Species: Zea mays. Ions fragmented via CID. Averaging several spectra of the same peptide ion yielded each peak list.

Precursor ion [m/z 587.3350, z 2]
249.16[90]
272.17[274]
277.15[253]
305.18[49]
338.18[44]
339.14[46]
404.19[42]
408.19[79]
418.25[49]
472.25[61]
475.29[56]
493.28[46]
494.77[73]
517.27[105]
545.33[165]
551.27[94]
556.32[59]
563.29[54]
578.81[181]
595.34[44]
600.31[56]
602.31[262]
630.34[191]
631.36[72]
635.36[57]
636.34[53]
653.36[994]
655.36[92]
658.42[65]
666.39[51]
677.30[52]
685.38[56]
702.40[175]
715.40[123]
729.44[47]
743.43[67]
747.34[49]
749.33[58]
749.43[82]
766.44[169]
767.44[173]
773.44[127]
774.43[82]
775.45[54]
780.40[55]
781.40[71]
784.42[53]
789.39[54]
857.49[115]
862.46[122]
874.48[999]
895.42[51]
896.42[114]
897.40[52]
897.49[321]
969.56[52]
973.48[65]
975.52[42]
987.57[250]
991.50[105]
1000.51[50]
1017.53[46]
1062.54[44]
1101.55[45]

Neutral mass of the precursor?
1172.655 Da, from (m/z − 1.00728) × 2.

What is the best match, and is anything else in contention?
WITANLGLGTK
Match probability: 99%

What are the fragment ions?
[(272.17, "a2"), (305.18, "y3"), (418.25, "y4"), (472.25, "b4"), (475.29, "y5"), (578.81, "p-17^2"), (685.38, "y7-17"), (702.40, "y7"), (773.44, "y8"), (774.43, "y8 iso1"), (775.45, "y8 iso2"), (874.48, "y9"), (969.56, "y10-18"), (987.57, "y10")]

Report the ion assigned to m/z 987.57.
For m/z 987.57, the assignment is y10: the last 10 residues (ITANLGLGTK), charge 1+.